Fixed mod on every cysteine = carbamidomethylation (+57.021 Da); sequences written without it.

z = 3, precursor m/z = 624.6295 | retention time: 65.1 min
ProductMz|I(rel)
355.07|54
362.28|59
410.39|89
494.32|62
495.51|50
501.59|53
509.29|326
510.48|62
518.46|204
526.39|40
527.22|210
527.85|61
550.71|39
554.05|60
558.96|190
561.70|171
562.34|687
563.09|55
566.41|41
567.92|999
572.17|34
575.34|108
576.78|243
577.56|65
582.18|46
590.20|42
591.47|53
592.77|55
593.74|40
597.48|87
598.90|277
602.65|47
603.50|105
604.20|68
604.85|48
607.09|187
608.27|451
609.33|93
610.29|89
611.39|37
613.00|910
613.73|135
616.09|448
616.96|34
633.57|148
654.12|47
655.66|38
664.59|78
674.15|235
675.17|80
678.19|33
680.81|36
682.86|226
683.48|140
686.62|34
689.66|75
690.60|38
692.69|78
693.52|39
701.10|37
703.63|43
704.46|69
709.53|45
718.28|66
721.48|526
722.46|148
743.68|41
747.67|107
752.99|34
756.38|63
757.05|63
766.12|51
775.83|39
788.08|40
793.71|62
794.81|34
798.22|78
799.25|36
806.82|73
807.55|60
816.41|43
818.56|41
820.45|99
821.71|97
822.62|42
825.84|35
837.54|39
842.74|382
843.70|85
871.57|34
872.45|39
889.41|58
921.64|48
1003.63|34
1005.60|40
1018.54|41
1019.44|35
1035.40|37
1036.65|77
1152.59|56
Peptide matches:
1) Q(deam)TAYTTAVNEAEAM(ox)INK (prob. 65%)
2) QTAYTTAVN(deam)EAEAM(ox)INK (prob. 15%)
Too few site-determining ions to place the modification firmly.
Measured neutral mass: 1870.867 Da
Explained peaks (best match):
y10²⁺ 567.92
y6 721.48
y9-H2O²⁺ 509.29
y9²⁺ 518.46
y10-H2O²⁺ 558.96
y6 M+1 722.46
y5-NH3 575.34
y11²⁺ 603.50
y15²⁺ 821.71
b8-H2O²⁺ 410.39
b8 837.54
y9 1035.40

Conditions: Species sampled: Staphylococcus aureus subsp. aureus str. Newman. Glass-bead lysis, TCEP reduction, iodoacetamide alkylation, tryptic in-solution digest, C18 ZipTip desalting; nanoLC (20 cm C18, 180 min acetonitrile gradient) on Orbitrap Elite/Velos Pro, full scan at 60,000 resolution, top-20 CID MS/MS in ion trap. Sample details: strain: Newman; material: cells; medium: chemically defined medium without methionine; treatment: methionine addition after methionine deprivation; dose: 10 mM methionine; time: 60 min after methionine addition; method: Orbitrap Elite, label-free. Protein digestion was performed with trypsin. Fragmentation used: CID. Fragment masses are of low resolution, good to about 0.5 m/z.